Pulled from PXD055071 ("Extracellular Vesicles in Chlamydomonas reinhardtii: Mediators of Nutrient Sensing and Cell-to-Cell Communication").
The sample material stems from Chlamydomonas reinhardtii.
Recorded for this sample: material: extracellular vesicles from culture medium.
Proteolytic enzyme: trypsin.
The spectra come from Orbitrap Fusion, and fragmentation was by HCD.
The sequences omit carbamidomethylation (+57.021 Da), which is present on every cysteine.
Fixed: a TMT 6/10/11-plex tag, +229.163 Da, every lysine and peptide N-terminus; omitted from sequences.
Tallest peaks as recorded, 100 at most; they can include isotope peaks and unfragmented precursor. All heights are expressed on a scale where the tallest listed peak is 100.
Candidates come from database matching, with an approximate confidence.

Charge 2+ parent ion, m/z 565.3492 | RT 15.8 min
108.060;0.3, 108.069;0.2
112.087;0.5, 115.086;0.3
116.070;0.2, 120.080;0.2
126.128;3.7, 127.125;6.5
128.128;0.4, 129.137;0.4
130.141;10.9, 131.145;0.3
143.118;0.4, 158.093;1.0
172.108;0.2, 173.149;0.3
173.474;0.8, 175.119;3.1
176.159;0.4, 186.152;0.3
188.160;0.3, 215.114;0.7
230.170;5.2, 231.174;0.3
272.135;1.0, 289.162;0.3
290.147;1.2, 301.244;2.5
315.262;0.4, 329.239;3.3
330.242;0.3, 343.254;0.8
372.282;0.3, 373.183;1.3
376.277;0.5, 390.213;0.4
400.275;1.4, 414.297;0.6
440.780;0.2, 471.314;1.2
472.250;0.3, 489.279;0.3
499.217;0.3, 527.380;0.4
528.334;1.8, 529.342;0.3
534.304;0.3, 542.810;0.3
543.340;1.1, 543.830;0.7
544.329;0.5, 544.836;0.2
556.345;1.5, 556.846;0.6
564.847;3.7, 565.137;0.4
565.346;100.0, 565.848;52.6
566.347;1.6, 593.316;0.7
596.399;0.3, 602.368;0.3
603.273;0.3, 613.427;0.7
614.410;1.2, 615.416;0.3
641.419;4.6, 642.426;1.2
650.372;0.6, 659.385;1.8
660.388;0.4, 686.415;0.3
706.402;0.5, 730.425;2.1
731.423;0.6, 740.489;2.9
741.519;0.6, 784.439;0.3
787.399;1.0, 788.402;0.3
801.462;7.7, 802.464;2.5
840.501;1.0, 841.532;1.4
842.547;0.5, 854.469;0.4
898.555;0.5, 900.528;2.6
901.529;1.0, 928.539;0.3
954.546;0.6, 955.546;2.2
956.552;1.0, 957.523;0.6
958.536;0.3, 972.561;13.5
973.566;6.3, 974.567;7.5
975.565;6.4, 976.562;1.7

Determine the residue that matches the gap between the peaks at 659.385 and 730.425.
The interval measures 71.040 and matches alanine (A), residue mass 71.037.

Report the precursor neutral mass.
Mass (neutral) 1128.684 Da, computed as (m/z − 1.00728) × 2.

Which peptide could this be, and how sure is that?
VAAGLVTGGR (99%)

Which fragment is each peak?
y1 175.119 | y3 289.162 | y4 390.213 | y5 489.279 | y6 602.368 | y7 659.385 | y8 730.425 | y9 801.462 | b1 329.239 | b2 400.275 | b3 471.314 | b4 528.334 | b5 641.419 | b6 740.489 | b7 841.532 | b8 898.555 | y1-NH3 158.093 | y2-NH3 215.114 | y3-NH3 272.135 | y4-NH3 373.183 | y5-NH3 472.250 | y9-NH3 784.439 | a1 301.244 | a2 372.282 | a5 613.427 | prec-H2O^2 556.345 | prec^2 565.346 | immonium R-NH3 112.087 | tag ion 230.170 | tag reporter 126.128 | tag reporter 127.125 | tag reporter 128.128 | tag reporter 129.137 | tag reporter 130.141 | tag reporter 131.145 | tag ion iso1 231.174 | b1 iso1 330.242 | b4 iso1 529.342 | prec-H2O^2 iso1 556.846 | prec^2 iso1 565.848 | prec^2 iso2 566.347 | b5 iso1 642.426 | y7 iso1 660.388 | y8 iso1 731.423 | y9 iso1 802.464

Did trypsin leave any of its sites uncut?
Zero missed sites.

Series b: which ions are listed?
b1, b2, b3, b4, b5, b6, b7 and b8.